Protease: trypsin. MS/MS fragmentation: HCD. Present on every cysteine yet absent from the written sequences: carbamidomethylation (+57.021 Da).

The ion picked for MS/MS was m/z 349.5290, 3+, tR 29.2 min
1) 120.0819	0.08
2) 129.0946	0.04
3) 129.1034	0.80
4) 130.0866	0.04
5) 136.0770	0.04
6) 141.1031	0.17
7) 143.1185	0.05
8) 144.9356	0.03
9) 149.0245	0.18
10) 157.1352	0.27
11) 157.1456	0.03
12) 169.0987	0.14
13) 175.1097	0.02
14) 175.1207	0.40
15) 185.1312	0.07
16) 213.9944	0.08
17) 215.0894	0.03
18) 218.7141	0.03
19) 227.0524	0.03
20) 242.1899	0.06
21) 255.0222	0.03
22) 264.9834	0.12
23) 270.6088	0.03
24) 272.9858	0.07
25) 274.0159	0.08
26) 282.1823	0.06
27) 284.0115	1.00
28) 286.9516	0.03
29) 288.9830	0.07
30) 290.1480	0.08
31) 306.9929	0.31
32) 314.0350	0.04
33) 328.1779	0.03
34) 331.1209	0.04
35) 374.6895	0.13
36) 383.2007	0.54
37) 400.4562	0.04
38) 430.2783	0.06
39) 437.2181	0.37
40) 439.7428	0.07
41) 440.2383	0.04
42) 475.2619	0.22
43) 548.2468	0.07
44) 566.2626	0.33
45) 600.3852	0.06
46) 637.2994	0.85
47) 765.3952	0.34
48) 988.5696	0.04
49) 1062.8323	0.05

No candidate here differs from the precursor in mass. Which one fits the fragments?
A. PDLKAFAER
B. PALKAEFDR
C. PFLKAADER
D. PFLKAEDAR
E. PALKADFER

Option B: PALKAEFDR. b and y ions matched to peaks: 2 for A, 11 for B, 2 for C, 2 for D and 9 for E.

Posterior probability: 0.99
Marked peaks: y5 637.2994 | y6²⁺ 383.2007 | y1 175.1207 | y3 437.2181 | y6 765.3952 | y4 566.2626 | int. AL-CO 157.1352 | y8²⁺ 475.2619 | a2 141.1031 | b2 169.0987 | y6-NH3²⁺ 374.6895 | imm. F 120.0819 | y2 290.1480 | y7²⁺ 439.7428 | y4-H2O 548.2468 | int. AL 185.1312 | int. LK 242.1899 | b3 282.1823